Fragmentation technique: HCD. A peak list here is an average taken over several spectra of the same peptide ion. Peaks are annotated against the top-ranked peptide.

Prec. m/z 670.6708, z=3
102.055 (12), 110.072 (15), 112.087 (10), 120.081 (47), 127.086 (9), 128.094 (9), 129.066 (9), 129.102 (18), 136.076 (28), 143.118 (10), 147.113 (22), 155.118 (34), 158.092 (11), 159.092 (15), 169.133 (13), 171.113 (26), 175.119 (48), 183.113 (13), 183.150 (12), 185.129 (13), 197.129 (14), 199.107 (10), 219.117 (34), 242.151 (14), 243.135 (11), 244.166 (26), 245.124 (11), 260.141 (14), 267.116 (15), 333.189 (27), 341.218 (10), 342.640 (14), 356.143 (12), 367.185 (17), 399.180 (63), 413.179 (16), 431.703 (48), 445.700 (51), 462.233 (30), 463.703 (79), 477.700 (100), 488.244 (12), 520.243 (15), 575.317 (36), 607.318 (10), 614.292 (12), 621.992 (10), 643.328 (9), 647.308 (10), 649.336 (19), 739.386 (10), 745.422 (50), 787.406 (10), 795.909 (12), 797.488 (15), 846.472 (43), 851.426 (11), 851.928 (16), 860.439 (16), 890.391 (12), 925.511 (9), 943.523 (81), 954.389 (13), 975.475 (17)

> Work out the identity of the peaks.
  175.119 y(1)
  333.189 y(3)
  462.233 y(4)
  575.317 y(5)
  745.422 y(7)
  846.472 y(8)
  943.523 y(9)
  787.406 b(7)
  158.092 y(1)-NH3
  245.124 y(2)-NH3
  925.511 y(9)-H2O
  183.113 b(2)-CH4SO
  219.117 a(2)
  649.336 prec-CH4SO(3+)
  102.055 imm(E)
  112.087 imm(R-NH3)

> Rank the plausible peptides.
M(ox)VENALLEIPTGLIEASR plus a potassium ion in place of a proton (+37.956 Da), site not determined
How sure: near certain

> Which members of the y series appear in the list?
y1, y3, y4, y5, y7, y8 and y9.

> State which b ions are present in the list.
b7.

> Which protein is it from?
D-methionine transport system permease protein MetI (metI, P31547), residues 107 to 124.

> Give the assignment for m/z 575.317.
The signal at m/z 575.317 is annotated y(5): the last 5 residues (IEASR), charge 1+.